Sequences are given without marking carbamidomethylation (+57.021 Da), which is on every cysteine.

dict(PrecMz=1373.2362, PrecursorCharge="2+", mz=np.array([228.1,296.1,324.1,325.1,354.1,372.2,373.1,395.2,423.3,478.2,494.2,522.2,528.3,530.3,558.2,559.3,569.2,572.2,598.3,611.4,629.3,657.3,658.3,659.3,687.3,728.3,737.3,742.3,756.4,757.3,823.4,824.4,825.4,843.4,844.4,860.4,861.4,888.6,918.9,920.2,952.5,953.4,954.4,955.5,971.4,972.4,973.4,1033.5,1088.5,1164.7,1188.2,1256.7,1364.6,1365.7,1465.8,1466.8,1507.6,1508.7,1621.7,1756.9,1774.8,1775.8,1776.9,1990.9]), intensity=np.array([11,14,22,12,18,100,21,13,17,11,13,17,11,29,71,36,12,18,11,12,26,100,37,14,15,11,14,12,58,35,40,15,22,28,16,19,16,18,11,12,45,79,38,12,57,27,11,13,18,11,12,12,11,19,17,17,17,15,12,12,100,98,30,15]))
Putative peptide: YAHWVVSQPPDTYLK(+8)PLMTELLK(+8)
Assignment confidence: almost certain
PTMs: a heavy SILAC label on K15 and a heavy SILAC label on K23
Theoretical neutral mass: 2744.4582 Da
Explained intensity: 65%
Observed mass: 2744.458 Da
Peak labels: 611.4 is y5, 742.3 is y6, 952.5 is y8, 1088.5 is y9, 1465.8 is y12, 1774.8 is y15, 372.2 is b3, 558.2 is b4, 657.3 is b5, 756.4 is b6, 843.4 is b7, 971.4 is b8, 1756.9 is y15-H2O, 354.1 is b3-H2O, 825.4 is b7-H2O, 953.4 is b8-H2O, 530.3 is a4, 629.3 is a5, 728.3 is a6, 373.1 is b3 isotope, 658.3 is b5 isotope, 757.3 is b6 isotope, 844.4 is b7 isotope, 954.4 is b8-H2O isotope, 972.4 is b8 isotope, 1466.8 is y12 isotope, 1775.8 is y15 isotope

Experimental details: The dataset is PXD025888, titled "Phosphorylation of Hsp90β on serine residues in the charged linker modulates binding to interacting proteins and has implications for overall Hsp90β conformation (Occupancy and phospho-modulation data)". Sample origin: Homo sapiens. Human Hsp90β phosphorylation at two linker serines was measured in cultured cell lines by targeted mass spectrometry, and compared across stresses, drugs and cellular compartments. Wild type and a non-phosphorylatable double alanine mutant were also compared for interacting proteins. The experiment used Orbitrap Fusion as its mass spectrometer. Fragments were measured at unit resolution, so match them within 0.5 m/z.